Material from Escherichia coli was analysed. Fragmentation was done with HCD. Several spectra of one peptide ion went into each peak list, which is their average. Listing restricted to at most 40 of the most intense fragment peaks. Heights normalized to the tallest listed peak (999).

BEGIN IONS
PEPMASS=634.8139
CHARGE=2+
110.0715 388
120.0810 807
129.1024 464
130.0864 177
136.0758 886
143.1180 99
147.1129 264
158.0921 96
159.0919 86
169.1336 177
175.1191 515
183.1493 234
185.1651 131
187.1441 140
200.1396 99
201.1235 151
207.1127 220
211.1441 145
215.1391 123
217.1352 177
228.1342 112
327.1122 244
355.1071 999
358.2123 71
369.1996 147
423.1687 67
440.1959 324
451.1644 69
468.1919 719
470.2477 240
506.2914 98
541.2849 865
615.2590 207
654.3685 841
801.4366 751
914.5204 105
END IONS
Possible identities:
- C(pyrocam)NPLFIATGHR (confidence 0.99)
Matched intensity: 70%; Backbone bonds with an ion: 8 of 10; Stretches of unproven order: C1-N2, G9-H10
Identified fragments:
mz,ion
110.07,H immonium
120.08,F immonium
158.09,y1-17
175.12,y1
183.15,internal-PL-28
211.14,internal-PL
327.11,a3
355.11,b3
358.21,internal-PLF
369.20,y3
440.20,a4
451.16,b4-17
468.19,b4
470.25,y4
506.29,y9^2+
541.28,y5
615.26,b5
654.37,y6
801.44,y7
914.52,y8